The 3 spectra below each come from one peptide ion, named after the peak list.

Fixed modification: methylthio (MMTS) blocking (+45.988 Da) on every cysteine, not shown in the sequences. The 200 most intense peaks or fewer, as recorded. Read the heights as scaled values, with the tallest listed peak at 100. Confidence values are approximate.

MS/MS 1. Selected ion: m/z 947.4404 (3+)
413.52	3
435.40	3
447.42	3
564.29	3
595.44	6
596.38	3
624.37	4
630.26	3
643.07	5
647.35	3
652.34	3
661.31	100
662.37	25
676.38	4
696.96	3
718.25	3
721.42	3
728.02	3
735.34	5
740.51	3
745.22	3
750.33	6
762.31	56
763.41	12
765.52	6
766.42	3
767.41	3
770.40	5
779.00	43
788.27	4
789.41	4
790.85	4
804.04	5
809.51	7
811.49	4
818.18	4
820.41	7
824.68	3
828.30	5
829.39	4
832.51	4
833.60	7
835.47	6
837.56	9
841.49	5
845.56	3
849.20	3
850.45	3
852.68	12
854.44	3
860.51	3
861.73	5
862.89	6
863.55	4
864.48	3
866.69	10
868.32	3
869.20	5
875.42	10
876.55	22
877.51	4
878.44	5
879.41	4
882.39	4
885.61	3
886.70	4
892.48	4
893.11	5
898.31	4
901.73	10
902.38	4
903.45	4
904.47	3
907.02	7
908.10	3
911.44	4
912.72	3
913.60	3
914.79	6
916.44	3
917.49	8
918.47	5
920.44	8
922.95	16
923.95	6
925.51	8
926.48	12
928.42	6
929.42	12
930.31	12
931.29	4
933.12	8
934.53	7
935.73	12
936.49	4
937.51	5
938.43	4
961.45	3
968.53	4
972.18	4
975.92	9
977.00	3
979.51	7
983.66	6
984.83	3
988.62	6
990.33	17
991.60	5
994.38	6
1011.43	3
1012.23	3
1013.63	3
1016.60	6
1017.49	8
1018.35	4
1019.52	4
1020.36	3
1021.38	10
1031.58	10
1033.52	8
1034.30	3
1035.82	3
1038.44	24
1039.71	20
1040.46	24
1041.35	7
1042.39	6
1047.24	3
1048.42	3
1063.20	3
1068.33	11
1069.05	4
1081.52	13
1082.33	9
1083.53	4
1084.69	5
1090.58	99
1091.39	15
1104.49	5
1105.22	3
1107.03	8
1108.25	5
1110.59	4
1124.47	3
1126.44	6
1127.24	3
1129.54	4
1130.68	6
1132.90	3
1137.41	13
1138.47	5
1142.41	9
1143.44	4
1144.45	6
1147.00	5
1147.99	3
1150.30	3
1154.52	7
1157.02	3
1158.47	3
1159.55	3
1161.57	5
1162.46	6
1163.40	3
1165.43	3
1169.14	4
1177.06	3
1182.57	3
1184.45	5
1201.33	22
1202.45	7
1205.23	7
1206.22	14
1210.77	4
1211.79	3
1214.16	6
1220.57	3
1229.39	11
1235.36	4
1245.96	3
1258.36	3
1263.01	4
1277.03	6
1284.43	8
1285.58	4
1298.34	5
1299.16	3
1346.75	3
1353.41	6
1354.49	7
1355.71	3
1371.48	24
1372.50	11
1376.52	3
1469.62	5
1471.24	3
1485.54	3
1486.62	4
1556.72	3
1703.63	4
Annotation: 661.31 (y5); 662.37 (y5 iso1); 762.31 (y6); 763.41 (y6 iso1); 779.00 (b15²⁺); 852.68 (b16²⁺); 875.42 (y7); 901.73 (y15²⁺); 925.51 (b9 or b17²⁺); 990.33 (y8); 1021.38 (b10-NH3); 1038.44 (b10); 1040.46 (b19²⁺); 1081.52 (b20-H2O²⁺); 1090.58 (b20²⁺); 1137.41 (y9); 1138.47 (y9 iso1); 1201.33 (b11); 1202.45 (b11 iso1); 1284.43 (y10); 1285.58 (y10 iso1); 1371.48 (b13); 1372.50 (b13 iso1); 1469.62 (y12); 1485.54 (b14); 1486.62 (b14 iso1); 1556.72 (b15); 1703.63 (b16)
Assignment: LNANPNDDAIYGINAFFDLTPEEMR [confident]

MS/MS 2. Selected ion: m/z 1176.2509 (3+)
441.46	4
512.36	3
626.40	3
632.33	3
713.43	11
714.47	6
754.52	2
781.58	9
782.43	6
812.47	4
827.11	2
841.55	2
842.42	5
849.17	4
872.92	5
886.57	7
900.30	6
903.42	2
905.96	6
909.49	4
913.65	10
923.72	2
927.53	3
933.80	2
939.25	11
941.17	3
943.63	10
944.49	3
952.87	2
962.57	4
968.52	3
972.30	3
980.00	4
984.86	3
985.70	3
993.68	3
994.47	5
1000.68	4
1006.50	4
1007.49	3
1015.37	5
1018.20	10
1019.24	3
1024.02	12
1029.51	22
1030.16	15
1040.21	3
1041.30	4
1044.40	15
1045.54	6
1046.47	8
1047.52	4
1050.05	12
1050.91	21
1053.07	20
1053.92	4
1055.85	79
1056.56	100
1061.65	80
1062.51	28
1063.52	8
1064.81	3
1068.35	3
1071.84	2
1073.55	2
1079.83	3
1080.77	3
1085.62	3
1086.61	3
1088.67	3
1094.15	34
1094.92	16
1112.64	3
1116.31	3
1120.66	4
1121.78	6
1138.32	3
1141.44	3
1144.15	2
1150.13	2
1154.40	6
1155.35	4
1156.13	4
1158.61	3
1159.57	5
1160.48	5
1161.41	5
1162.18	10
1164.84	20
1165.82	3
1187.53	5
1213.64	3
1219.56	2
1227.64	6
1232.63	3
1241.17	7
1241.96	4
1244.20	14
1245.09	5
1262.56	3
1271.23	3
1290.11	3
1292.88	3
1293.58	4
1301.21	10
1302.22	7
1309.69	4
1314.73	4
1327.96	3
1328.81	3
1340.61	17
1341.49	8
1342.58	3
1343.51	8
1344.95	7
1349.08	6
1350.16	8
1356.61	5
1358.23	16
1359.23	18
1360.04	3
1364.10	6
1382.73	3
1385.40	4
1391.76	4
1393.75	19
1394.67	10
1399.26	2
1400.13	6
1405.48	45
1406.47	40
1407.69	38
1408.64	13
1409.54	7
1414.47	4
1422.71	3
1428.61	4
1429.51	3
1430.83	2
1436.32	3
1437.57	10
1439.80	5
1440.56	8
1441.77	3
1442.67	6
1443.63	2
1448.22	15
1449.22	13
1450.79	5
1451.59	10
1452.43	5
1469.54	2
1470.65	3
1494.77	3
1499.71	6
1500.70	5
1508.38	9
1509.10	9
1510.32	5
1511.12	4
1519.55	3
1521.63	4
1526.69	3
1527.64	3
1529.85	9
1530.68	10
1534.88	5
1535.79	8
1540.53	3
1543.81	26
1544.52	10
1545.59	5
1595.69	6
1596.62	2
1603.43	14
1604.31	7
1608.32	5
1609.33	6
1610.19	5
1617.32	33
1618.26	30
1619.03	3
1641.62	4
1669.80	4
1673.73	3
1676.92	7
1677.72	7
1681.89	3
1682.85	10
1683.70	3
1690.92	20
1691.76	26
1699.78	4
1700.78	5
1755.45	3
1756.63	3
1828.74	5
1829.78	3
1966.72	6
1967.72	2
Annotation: 512.36 (y4); 626.40 (y5); 632.33 (b5); 713.43 (y6); 714.47 (y6 iso1); 781.58 (b13²⁺); 812.47 (y7); 842.42 (b7); 943.63 (b16²⁺); 1018.20 (y26³⁺); 1029.51 (b18²⁺ or b9-NH3); 1046.47 (b9); 1047.52 (b9 iso1); 1055.85 (y27³⁺); 1061.65 (y18²⁺); 1094.15 (b19²⁺); 1244.20 (b21²⁺); 1301.21 (b22²⁺); 1340.61 (y11); 1341.49 (y11 iso1); 1358.23 (b23²⁺); 1405.48 (b12); 1406.47 (b12 iso1); 1448.22 (y25²⁺); 1451.59 (b25²⁺ or y12-H2O); 1508.38 (b26²⁺); 1543.81 (b27²⁺ or b13-H2O); 1617.32 (b28²⁺); 1690.92 (b29²⁺)
Assignment: VFDNRPLGFPFDRPINTAEWNNNVSNAFFK [confident]

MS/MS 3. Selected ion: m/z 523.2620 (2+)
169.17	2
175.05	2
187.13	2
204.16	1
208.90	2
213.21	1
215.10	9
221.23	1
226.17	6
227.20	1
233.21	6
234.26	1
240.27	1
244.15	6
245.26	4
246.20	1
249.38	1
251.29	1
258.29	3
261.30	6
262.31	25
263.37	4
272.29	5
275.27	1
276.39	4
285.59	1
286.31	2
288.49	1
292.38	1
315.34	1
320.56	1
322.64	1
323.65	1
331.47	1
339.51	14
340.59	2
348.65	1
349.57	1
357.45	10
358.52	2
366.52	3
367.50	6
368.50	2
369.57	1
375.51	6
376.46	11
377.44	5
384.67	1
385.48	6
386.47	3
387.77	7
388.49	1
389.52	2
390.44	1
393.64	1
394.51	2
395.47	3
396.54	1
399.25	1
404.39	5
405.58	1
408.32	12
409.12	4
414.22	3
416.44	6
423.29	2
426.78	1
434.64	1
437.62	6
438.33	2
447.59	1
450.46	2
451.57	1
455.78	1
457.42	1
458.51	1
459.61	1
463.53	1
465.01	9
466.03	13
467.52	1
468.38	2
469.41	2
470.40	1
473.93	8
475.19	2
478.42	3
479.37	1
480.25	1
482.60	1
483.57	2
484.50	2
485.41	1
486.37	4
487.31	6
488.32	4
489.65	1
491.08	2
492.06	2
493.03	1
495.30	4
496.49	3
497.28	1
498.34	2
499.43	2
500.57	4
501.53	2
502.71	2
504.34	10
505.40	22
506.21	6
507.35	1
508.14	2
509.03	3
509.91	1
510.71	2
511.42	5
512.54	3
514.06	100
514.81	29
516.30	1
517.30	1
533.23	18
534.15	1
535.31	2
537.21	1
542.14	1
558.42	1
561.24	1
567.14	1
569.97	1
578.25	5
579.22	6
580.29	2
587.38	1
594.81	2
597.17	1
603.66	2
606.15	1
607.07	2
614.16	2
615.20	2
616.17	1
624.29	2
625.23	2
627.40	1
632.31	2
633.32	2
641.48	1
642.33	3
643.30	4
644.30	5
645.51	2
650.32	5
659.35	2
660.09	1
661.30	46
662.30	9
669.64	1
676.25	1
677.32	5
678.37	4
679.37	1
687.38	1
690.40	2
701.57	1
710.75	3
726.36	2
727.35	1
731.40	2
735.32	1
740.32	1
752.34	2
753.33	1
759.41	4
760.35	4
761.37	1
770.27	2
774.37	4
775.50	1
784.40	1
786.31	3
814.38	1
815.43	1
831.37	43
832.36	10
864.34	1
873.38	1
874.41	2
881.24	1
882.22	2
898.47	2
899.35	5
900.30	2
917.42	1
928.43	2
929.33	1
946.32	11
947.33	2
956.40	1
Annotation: 187.13 (a2); 215.10 (b2); 244.15 (a3); 495.30 (b5-H2O); 514.06 (prec-H2O²⁺); 533.23 (y4); 534.15 (y4 iso1); 625.23 (b6-NH3); 642.33 (b6); 643.30 (y5-H2O); 644.30 (y5-NH3); 661.30 (y5); 662.30 (y5 iso1); 752.34 (b7-H2O); 770.27 (b7); 774.37 (y6); 775.50 (y6 iso1); 831.37 (y7); 832.36 (y7 iso1); 899.35 (b8); 900.30 (b8 iso1); 946.32 (y8); 947.33 (y8 iso1)
Assignment: VDGLQEQEK [confident]

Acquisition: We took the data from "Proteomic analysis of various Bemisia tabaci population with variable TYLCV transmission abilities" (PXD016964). The sample is from Bemisia tabaci. Adults ground in liquid nitrogen, TCA-acetone precipitation, urea solubilisation, DTT reduction, MMTS blocking, trypsin digestion, SPE desalting; nanoLC C18 on LTQ Orbitrap Velos, top-10 DDA, triplicate injections with blanks. Conditions of this sample: material: whole adult insects; medium: cotton seedlings. The digestion used trypsin. Mass spectrometer: LTQ Orbitrap Velos. Fragment m/z values are accurate only to about 0.5.